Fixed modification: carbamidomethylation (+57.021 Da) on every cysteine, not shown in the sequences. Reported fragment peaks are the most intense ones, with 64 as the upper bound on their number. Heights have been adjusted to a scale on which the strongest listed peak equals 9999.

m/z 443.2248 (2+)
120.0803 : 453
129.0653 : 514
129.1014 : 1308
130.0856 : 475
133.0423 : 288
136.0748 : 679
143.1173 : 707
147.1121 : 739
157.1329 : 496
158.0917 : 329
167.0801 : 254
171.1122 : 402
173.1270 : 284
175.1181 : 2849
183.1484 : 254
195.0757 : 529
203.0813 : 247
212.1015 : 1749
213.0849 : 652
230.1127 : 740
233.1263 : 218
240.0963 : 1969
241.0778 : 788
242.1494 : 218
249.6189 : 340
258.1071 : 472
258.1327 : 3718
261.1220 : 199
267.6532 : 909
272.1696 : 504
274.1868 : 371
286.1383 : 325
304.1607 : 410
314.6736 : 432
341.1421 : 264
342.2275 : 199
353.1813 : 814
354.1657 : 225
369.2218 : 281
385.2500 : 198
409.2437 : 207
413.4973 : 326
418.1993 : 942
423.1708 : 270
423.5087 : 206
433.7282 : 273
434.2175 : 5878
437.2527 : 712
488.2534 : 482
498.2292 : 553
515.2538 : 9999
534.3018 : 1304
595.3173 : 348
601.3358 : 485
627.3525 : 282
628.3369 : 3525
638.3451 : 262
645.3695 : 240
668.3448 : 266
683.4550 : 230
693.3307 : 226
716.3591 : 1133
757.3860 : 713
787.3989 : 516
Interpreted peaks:
175.1181,y1 +R
304.1607,y2 +E
418.1993,y3 +N
515.2538,y4 +P
258.1327,y4++
628.3369,y5 +L
314.6736,y5++
757.3860,y6 +E
258.1071,b2 +QE
158.0917,y1-NH3
498.2292,y4-NH3
249.6189,y4-NH3++
240.0963,b2-H2O
241.0778,b2-NH3
353.1813,b3-H2O
354.1657,b3-NH3
230.1127,a2
434.2175,parent-H2O++
212.1015,int PN
341.1421,int PNE
Ranked matches: {"QELPNER": "99%"}
Molecular formula: C36H60N12O14
Bond coverage: 6 of 6
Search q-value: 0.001
Taxon: Caenorhabditis elegans
Measured neutral mass: 884.435 Da
Order not shown by the fragments: none

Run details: Source organism: Caenorhabditis elegans. Sample conditions: material: embryos; treatment: heat stress (26 °C); extract: GFP-Trap immunoprecipitation. Proteolysis was carried out with trypsin. Spectra were acquired by HCD fragmentation; the instrument was Orbitrap Exploris 480.